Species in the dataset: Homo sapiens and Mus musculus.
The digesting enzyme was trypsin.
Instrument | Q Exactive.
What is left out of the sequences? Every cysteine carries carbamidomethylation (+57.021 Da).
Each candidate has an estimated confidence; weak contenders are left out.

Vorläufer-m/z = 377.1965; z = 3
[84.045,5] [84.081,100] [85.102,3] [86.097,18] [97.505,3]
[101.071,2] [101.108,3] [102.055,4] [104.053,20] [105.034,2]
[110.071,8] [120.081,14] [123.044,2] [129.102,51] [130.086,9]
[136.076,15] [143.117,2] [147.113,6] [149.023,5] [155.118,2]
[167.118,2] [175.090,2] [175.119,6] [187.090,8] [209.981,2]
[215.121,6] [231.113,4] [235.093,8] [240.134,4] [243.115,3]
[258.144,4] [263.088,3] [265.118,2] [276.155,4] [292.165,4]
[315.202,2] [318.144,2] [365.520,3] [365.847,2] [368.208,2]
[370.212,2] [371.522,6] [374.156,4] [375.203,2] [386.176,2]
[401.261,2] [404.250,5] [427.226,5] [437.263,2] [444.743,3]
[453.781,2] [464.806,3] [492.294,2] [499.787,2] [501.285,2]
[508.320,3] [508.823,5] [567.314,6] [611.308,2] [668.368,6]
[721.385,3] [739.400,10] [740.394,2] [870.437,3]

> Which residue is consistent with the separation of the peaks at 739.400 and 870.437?
The spacing comes out at 131.037. That corresponds to methionine (M), residue mass 131.040.

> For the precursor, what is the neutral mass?
Neutral mass: 1128.568 Da; formula: (m/z − 1.00728) × 3.

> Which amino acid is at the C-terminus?
It is lysine (K).

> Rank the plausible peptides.
KMMATYKEK
Confidence: 99%
Other candidates: none close

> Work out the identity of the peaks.
84.05 = imm. E-H2O; 84.08 = imm. K-NH3; 101.11 = a1; 102.06 = imm. E; 104.05 = imm. M; 129.10 = y1-H2O; 130.09 = y1-NH3; 136.08 = imm. Y; 147.11 = y1; 187.09 = b3-H2O(2+); 243.12 = b2-NH3; 258.14 = y2-H2O; 276.16 = y2; 371.52 = p-NH3(3+); 374.16 = b3-NH3; 404.25 = y3; 567.31 = y4; 668.37 = y5; 721.39 = y6-H2O; 739.40 = y6; 870.44 = y7

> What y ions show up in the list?
y1, y2, y3, y4, y5, y6 and y7.

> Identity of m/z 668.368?
Assignment for m/z 668.368: y5, i.e. the last 5 residues (TYKEK), charge 1+.